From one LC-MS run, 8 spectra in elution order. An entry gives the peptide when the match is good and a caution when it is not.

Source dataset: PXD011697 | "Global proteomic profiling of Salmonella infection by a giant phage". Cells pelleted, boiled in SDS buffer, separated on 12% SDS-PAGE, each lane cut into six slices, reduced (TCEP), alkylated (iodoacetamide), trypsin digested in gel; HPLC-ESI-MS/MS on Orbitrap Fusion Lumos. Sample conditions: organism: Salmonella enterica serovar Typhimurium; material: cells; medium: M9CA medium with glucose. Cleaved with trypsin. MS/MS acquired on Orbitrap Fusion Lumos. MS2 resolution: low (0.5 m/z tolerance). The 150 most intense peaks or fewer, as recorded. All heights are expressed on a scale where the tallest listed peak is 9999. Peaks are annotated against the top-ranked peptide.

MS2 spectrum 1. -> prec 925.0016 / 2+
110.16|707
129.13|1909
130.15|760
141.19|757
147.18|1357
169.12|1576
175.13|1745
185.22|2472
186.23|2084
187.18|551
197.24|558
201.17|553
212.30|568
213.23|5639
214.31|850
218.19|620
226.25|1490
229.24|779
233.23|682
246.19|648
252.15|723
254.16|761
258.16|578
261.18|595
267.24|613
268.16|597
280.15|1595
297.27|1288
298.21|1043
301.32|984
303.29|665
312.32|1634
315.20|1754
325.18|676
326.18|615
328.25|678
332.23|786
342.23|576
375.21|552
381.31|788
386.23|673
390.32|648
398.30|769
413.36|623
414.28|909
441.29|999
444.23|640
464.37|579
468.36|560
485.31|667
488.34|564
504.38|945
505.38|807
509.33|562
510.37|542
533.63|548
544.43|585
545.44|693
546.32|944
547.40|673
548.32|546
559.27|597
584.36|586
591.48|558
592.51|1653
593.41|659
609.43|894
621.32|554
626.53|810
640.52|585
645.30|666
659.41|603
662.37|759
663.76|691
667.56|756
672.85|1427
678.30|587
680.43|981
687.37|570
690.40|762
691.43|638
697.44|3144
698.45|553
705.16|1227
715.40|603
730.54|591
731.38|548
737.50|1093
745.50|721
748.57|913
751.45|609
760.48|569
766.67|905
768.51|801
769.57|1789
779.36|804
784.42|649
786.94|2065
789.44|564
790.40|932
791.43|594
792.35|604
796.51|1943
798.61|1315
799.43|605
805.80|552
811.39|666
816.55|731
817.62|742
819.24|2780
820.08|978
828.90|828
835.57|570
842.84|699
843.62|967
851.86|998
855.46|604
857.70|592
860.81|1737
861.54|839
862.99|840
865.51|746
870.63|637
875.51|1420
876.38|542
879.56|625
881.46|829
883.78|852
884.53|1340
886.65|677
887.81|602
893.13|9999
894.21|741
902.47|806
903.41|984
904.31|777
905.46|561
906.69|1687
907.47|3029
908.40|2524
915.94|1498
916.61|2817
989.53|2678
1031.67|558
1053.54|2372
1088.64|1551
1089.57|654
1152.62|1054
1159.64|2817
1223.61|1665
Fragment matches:
| m/z | ion |
|---|---|
| 147.18 | y1 +K |
| 218.19 | y2 +A |
| 332.23 | y3 +N |
| 748.57 | y6 +RPY |
| 1053.54 | y9 +SM(ox)A |
| 1152.62 | y10 +V |
| 1223.61 | y11 +A |
| 705.16 | y12²⁺ +K(cam) |
| 769.57 | y13²⁺ +E |
| 875.51 | y15²⁺ +LV |
| 213.23 | b2 +VL |
| 312.32 | b3 +V |
| 441.29 | b4 +E |
| 626.53 | b5 +K(cam) |
| 697.44 | b6 +A |
| 796.51 | b7 +V |
| 129.13 | y1-H2O |
| 201.17 | y2-NH3 |
| 315.20 | y3-NH3 |
| 609.43 | b5-NH3 |
| 680.43 | b6-NH3 |
| 865.51 | b8-H2O |
| 185.22 | a2 |
| 413.36 | a4 |
| 768.51 | a7 |
| 915.94 | p-H2O²⁺ |
| 698.45 | b6 iso1 |
Candidates, best first: {"VLVEK(cam)AVSM(ox)ARPYNAK": 0.75}
Precursor neutral mass: 1847.989 Da

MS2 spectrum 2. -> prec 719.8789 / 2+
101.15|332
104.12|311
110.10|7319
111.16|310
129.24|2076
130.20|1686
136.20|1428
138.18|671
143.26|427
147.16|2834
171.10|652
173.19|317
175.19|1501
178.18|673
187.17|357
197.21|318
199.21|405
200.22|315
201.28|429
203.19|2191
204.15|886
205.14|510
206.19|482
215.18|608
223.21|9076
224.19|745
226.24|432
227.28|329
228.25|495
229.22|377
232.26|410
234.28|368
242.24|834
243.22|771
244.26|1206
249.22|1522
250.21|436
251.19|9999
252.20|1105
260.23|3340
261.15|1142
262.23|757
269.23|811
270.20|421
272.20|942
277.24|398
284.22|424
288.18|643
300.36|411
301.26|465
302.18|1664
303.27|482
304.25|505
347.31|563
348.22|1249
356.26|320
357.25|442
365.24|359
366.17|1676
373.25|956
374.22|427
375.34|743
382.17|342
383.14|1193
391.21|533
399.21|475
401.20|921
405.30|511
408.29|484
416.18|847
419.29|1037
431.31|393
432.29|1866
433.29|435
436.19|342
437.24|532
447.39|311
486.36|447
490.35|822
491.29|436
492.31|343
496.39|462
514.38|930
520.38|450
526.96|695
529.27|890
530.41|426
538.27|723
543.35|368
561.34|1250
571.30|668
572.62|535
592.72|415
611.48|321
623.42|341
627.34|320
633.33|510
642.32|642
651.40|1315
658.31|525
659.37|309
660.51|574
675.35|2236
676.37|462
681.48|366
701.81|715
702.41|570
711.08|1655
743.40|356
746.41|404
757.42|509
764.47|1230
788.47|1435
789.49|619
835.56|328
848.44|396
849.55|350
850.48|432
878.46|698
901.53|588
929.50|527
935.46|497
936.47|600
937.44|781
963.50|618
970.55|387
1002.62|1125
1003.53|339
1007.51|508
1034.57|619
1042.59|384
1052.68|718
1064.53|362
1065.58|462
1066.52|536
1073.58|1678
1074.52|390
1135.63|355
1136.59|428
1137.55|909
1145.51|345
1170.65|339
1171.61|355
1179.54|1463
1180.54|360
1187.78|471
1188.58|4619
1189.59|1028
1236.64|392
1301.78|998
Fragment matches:
| m/z | ion |
|---|---|
| 147.16 | y1 +K |
| 260.23 | y2 +I |
| 375.34 | y3 +D |
| 432.29 | y4 +G |
| 561.34 | y5 +E |
| 675.35 | y6 +N |
| 788.47 | y7 +I |
| 901.53 | y8 +I |
| 1002.62 | y9 +T |
| 1073.58 | y10 +A |
| 1188.58 | y11 +N(deam) |
| 1301.78 | y12 +L |
| 251.19 | b2 +HL |
| 366.17 | b3 +N(deam) |
| 437.24 | b4 +A |
| 538.27 | b5 +T |
| 651.40 | b6 +I |
| 764.47 | b7 +I |
| 878.46 | b8 +N |
| 1007.51 | b9 +E |
| 1064.53 | b10 +G |
| 1179.54 | b11 +D |
| 242.24 | y2-H2O |
| 357.25 | y3-H2O |
| 543.35 | y5-H2O |
| 658.31 | y6-NH3 |
| 1170.65 | y11-H2O |
| 1171.61 | y11-NH3 |
| 348.22 | b3-H2O |
| 419.29 | b4-H2O |
| 520.38 | b5-H2O |
| 633.33 | b6-H2O |
| 746.41 | b7-H2O |
| 223.21 | a2 |
| 711.08 | p-H2O²⁺ |
| 433.29 | y4 iso1 |
| 676.37 | y6 iso1 |
| 789.49 | y7 iso1 |
| 1003.53 | y9 iso1 |
| 1074.52 | y10 iso1 |
| 1180.54 | b11 iso1 |
| 1189.59 | y11 iso1 |
Candidates, best first: {"HLN(deam)ATIINEGDIK": 0.99}
PTMs: deamidation on N3 | Precursor error: -2.2 ppm | Explained intensity: 46% | Backbone bonds with an ion: 12 of 12 | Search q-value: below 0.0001 | Precursor neutral mass: 1437.743 Da | Order taken from the database: none

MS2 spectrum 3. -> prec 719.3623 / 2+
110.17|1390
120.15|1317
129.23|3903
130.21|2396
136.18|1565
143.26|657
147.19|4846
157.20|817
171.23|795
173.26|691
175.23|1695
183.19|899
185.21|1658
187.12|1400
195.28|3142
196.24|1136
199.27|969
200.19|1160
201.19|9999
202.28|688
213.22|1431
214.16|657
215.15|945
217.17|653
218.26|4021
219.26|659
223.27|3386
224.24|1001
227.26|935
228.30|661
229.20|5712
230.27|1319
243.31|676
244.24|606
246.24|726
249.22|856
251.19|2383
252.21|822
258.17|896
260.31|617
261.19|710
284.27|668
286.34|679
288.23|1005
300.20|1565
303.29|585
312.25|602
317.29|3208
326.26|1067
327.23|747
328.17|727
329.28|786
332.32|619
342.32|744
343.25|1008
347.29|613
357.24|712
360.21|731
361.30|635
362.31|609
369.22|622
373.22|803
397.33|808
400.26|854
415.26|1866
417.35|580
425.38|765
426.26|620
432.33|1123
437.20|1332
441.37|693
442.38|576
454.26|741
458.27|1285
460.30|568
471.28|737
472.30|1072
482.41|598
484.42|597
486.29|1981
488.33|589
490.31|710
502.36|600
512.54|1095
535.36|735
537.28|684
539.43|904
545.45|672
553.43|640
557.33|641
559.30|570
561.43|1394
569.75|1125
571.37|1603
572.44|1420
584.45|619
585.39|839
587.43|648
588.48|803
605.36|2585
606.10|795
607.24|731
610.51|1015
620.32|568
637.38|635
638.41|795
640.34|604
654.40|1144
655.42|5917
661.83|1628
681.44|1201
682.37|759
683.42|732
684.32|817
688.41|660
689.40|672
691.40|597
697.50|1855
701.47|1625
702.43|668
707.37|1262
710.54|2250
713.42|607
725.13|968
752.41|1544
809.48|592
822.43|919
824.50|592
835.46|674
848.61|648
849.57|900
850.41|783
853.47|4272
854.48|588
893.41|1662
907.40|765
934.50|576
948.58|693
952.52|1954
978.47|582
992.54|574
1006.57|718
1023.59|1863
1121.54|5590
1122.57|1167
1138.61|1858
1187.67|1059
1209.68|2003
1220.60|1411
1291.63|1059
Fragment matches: nothing assigned
Candidates, best first: no peptide assigned
Precursor neutral mass: 1436.710 Da

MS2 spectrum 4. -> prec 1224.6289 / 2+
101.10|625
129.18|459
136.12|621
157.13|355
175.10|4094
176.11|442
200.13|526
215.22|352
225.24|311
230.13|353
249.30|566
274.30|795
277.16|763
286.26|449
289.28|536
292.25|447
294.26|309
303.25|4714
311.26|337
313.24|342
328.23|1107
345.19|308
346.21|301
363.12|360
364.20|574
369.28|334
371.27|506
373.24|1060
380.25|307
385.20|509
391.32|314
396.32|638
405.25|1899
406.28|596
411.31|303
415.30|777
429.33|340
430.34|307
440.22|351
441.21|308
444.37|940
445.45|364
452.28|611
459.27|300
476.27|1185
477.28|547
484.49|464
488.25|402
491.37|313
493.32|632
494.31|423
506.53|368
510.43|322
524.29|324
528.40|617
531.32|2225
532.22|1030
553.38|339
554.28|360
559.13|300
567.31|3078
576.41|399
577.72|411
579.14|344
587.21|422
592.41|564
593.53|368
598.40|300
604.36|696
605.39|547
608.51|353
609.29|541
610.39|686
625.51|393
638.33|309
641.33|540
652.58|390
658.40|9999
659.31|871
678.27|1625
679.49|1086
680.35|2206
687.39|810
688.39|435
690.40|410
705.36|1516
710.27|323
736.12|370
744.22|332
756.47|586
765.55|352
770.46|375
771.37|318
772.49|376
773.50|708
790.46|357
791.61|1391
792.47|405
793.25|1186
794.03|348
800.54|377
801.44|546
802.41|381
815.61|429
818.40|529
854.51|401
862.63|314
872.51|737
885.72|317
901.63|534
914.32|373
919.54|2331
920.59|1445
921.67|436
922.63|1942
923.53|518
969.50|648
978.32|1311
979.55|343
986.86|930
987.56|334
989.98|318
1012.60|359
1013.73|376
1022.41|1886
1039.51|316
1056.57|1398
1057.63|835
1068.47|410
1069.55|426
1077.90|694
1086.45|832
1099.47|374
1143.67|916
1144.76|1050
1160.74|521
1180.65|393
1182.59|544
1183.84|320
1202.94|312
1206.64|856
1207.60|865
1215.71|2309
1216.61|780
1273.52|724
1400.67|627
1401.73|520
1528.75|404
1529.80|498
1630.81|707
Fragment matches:
| m/z | ion |
|---|---|
| 175.10 | y1 +R |
| 274.30 | y2 +V |
| 373.24 | y3 +V |
| 444.37 | y4 +A |
| 531.32 | y5 +S |
| 678.27 | y6 +F |
| 791.61 | y7 +L |
| 920.59 | y8 +Q(deam) |
| 1057.63 | y9 +H |
| 1144.76 | y10 +S |
| 1529.80 | y13 +QQE |
| 1630.81 | y14 +T |
| 1022.41 | y18²⁺ |
| 1086.45 | y19²⁺ +Q |
| 277.16 | b2 +LY |
| 405.25 | b3 +Q |
| 476.27 | b4 +A |
| 604.36 | b5 +Q |
| 705.36 | b6 +T |
| 818.40 | b7 +L |
| 919.54 | b8 +T |
| 1528.75 | b13 |
| 157.13 | y1-H2O |
| 773.50 | y7-H2O |
| 459.27 | b4-NH3 |
| 687.39 | b6-H2O |
| 800.54 | b7-H2O |
| 801.44 | b7-NH3 |
| 576.41 | a5 |
| 790.46 | a7 |
| 1215.71 | p-H2O²⁺ |
| 136.12 | Y immonium |
| 406.28 | b3 iso1 |
| 445.45 | y4 iso1 |
| 532.22 | y5 iso1 |
| 792.47 | y7 iso1 |
| 921.67 | y8 iso1 |
Candidates, best first: {"LYQAQTLTQQESHQ(deam)LFSAVVR": 0.85, "LYQAQTLTQQ(deam)ESHQLFSAVVR": 0.05, "LYQAQTLTQ(deam)QESHQLFSAVVR": 0.05}
PTMs: deamidation on Q14 | Precursor error: -0.5 ppm | Explained intensity: 34% | Backbone bonds with an ion: 17 of 20 | Precursor neutral mass: 2447.243 Da | Order taken from the database: L1-Y2, Q9-E11

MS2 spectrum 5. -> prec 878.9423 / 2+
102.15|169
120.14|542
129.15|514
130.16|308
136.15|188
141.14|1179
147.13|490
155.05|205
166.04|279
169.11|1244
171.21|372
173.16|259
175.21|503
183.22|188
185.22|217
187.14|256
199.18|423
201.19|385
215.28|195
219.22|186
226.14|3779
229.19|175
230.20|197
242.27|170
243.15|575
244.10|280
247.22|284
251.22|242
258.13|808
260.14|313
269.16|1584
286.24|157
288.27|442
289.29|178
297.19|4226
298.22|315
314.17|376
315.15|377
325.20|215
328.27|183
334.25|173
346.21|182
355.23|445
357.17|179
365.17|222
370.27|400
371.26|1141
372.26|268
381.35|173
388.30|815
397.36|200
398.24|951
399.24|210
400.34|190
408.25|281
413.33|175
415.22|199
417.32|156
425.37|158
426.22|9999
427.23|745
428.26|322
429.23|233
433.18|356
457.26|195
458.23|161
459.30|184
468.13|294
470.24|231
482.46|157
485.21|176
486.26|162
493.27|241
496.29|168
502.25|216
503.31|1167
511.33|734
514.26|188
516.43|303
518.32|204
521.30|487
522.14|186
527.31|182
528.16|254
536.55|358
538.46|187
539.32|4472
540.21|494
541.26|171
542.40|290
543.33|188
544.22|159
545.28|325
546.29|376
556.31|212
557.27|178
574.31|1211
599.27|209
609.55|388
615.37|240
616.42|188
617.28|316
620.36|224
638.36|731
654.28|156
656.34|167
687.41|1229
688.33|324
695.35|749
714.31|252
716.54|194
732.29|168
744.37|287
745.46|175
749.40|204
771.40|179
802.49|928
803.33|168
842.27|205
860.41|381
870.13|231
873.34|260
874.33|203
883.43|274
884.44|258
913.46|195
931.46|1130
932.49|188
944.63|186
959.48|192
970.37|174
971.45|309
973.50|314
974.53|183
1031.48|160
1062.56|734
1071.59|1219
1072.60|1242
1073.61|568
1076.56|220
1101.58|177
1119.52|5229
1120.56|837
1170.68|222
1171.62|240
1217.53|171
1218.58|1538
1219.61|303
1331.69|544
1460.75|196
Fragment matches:
| m/z | ion |
|---|---|
| 147.13 | y1 +K |
| 260.14 | y2 +I |
| 388.30 | y3 +Q |
| 503.31 | y4 +D |
| 574.31 | y5 +A |
| 687.41 | y6 +L |
| 802.49 | y7 +D |
| 931.46 | y8 +E |
| 1062.56 | y9 +M |
| 1119.52 | y10 +G |
| 1218.58 | y11 +V |
| 1331.69 | y12 +L |
| 169.11 | b2 +(+26)-AA |
| 226.14 | b3 +G |
| 297.19 | b4 +A |
| 426.22 | b5 +E |
| 539.32 | b6 +L |
| 638.36 | b7 +V |
| 695.35 | b8 +G |
| 129.15 | y1-H2O |
| 243.15 | y2-NH3 |
| 370.27 | y3-H2O |
| 371.26 | y3-NH3 |
| 556.31 | y5-H2O |
| 408.25 | b5-H2O |
| 521.30 | b6-H2O |
| 620.36 | b7-H2O |
| 141.14 | a2 |
| 269.16 | a4 |
| 398.24 | a5 |
| 511.33 | a6 |
| 372.26 | y3-NH3 iso1 |
| 427.23 | b5 iso1 |
| 522.14 | b6-H2O iso1 |
| 540.21 | b6 iso1 |
| 688.33 | y6 iso1 |
| 803.33 | y7 iso1 |
| 932.49 | y8 iso1 |
| 1120.56 | y10 iso1 |
| 1219.61 | y11 iso1 |
Candidates, best first: {"(+26)-AAGAELVGMEDLADQIK": 0.90}
PTMs: an acetaldehyde adduct on the N-terminus | Precursor error: -0.7 ppm | Explained intensity: 64% | Backbone bonds with an ion: 15 of 16 | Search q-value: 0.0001 | Precursor neutral mass: 1755.870 Da | Order taken from the database: A1-A2

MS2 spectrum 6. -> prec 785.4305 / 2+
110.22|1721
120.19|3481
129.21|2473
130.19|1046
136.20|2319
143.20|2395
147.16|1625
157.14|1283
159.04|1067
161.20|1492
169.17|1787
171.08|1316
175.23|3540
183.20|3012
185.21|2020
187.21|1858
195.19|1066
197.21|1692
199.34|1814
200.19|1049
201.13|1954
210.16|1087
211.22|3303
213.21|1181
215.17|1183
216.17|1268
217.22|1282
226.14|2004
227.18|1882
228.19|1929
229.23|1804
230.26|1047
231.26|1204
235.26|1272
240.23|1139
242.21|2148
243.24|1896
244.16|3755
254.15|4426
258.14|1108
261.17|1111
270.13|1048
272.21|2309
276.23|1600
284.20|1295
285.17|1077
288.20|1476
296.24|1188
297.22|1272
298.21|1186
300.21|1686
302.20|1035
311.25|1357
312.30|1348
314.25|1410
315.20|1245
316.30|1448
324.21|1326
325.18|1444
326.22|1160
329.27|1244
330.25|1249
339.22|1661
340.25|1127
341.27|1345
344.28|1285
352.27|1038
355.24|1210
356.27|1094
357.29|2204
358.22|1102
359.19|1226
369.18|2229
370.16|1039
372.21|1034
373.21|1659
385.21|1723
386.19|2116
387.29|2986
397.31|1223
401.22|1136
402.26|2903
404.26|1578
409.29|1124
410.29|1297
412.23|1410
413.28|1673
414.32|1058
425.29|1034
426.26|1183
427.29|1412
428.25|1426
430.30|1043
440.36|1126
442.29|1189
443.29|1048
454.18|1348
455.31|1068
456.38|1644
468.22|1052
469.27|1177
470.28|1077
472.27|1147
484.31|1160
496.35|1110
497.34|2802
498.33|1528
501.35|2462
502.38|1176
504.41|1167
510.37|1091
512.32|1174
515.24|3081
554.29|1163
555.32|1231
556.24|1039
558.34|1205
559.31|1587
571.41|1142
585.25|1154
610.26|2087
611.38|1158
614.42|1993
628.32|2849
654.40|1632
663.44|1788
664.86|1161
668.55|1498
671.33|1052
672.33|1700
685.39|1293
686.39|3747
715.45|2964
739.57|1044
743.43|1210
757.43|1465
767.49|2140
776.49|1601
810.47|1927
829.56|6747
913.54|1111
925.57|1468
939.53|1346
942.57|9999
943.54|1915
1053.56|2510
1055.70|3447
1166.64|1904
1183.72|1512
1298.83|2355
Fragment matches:
| m/z | ion |
|---|---|
| 175.23 | y1 +R |
| 288.20 | y2 +L |
| 402.26 | y3 +N |
| 501.35 | y4 +V |
| 614.42 | y5 +L |
| 715.45 | y6 +T |
| 829.56 | y7 +N |
| 942.57 | y8 +L |
| 1055.70 | y9 +I |
| 1183.72 | y10 +Q |
| 1298.83 | y11 +D |
| 272.21 | b2 +(ac)-TQ |
| 515.24 | b4 +DQ |
| 628.32 | b5 +I |
| 157.14 | y1-H2O |
| 385.21 | y3-NH3 |
| 484.31 | y4-NH3 |
| 254.15 | b2-H2O |
| 369.18 | b3-H2O |
| 610.26 | b5-H2O |
| 244.16 | a2 |
| 359.19 | a3 |
| 776.49 | p-H2O²⁺ |
| 943.54 | y8 iso1 |
Candidates, best first: {"(ac)-TQDQILNTLVNLR": 0.85}
PTMs: acetylation on the N-terminus | Precursor error: -3.7 ppm | Explained intensity: 27% | Backbone bonds with an ion: 11 of 12 | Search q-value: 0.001 | Precursor neutral mass: 1568.846 Da | Order taken from the database: T1-Q2

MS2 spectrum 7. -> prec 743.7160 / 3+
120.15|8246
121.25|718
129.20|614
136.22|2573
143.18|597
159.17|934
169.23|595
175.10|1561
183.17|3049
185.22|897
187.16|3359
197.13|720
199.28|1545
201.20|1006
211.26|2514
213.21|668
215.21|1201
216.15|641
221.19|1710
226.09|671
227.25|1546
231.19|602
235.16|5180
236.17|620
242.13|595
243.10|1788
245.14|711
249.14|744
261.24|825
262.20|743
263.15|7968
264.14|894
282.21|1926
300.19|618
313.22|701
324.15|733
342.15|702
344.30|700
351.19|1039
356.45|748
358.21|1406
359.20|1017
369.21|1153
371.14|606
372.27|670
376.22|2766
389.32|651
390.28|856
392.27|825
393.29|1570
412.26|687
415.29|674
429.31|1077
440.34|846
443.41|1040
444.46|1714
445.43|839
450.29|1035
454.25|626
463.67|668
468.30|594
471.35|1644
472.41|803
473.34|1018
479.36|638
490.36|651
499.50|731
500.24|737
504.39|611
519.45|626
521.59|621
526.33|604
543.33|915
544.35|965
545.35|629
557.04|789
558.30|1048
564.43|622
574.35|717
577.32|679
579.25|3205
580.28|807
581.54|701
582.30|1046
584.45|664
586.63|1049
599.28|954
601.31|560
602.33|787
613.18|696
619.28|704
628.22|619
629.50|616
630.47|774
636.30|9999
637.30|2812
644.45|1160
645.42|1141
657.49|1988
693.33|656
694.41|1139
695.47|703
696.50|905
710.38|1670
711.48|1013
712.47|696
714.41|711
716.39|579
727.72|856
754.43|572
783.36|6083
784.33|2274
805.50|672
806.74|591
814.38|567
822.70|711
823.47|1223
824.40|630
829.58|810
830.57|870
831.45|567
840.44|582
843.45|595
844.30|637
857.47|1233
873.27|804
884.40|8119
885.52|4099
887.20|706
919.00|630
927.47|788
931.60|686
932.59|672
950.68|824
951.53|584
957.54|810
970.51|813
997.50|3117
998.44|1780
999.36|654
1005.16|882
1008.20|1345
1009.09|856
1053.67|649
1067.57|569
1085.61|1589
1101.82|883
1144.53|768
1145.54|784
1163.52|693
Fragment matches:
| m/z | ion |
|---|---|
| 175.10 | y1 +R |
| 393.29 | y2 +W(diox) |
| 579.25 | y4 +GE |
| 636.30 | y5 +G |
| 783.36 | y6 +F |
| 392.27 | y6²⁺ |
| 884.40 | y7 +T |
| 997.50 | y8 +L |
| 1144.53 | y9 +F |
| 927.47 | y16²⁺ |
| 263.15 | b2 +YV |
| 376.22 | b3 +L |
| 473.34 | b4 +P |
| 657.49 | b6 +LA |
| 843.45 | b8 +SV |
| 957.54 | b9 +N |
| 1085.61 | b10 +Q |
| 543.33 | b10²⁺ |
| 619.28 | y5-NH3 |
| 245.14 | b2-H2O |
| 358.21 | b3-H2O |
| 235.16 | a2 |
| 120.15 | F immonium |
| 580.28 | y4 iso1 |
| 637.30 | y5 iso1 |
| 784.33 | y6 iso1 |
| 885.52 | y7 iso1 |
| 998.44 | y8 iso1 |
Candidates, best first: {"YVLPLASVNQFLTFGGEW(diox)R": 0.90}
PTMs: dioxidation on W18 | Precursor error: -0.2 ppm | Explained intensity: 43% | Backbone bonds with an ion: 14 of 18 | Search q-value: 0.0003 | Precursor neutral mass: 2228.126 Da | Order taken from the database: Y1-V2, L5-A6, S7-V8, G16-E17

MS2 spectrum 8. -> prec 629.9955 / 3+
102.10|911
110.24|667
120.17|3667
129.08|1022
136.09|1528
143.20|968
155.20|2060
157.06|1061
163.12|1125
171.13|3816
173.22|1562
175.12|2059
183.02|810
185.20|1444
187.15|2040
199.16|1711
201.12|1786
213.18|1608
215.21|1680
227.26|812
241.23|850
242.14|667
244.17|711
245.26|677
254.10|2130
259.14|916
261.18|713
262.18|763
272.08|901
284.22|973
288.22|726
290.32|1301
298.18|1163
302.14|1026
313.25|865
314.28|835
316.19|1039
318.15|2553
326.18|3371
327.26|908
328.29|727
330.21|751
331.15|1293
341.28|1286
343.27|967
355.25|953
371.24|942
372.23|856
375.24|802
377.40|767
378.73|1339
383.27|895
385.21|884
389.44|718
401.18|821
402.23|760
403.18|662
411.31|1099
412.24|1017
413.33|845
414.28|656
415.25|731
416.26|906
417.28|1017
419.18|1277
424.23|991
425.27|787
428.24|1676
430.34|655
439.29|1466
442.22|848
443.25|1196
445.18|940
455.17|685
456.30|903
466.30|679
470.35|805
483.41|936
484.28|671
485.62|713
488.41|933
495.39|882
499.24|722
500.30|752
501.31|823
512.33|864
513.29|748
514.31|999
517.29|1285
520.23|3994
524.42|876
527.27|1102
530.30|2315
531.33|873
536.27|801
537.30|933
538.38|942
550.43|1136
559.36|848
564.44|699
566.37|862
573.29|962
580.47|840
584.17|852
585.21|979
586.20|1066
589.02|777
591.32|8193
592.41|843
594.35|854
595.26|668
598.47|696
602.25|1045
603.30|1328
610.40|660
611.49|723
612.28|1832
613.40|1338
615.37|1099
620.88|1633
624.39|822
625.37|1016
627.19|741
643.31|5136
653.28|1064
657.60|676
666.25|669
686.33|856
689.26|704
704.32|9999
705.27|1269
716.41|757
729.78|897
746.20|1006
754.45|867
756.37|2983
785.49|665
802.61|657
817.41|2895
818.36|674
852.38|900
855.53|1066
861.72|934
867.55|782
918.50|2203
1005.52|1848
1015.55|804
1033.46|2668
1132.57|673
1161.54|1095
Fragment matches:
| m/z | ion |
|---|---|
| 175.12 | y1 +R |
| 419.18 | y3 +ED |
| 520.23 | y4 +T |
| 591.32 | y5 +A |
| 704.32 | y6 +L |
| 817.41 | y7 +L |
| 918.50 | y8 +T |
| 1033.46 | y9 +D |
| 517.29 | y9²⁺ |
| 1132.57 | y10 +V |
| 171.13 | b2 +(+26)-SG |
| 318.15 | b3 +F |
| 415.25 | b4 +P |
| 530.30 | b5 +D |
| 643.31 | b6 +L |
| 756.37 | b7 +L |
| 855.53 | b8 +V |
| 428.24 | b8²⁺ |
| 536.27 | b10²⁺ +DT |
| 401.18 | y3-H2O |
| 573.29 | y5-H2O |
| 686.33 | y6-H2O |
| 120.17 | F immonium |
| 531.33 | b5 iso1 |
| 592.41 | y5 iso1 |
| 705.27 | y6 iso1 |
| 818.36 | y7 iso1 |
Candidates, best first: {"(+26)-SGFPDLLVDTLLATEDR": 0.85}
PTMs: an acetaldehyde adduct on the N-terminus | Precursor error: +1.1 ppm | Explained intensity: 35% | Backbone bonds with an ion: 14 of 16 | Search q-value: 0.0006 | Precursor neutral mass: 1886.965 Da | Order taken from the database: S1-G2, E15-D16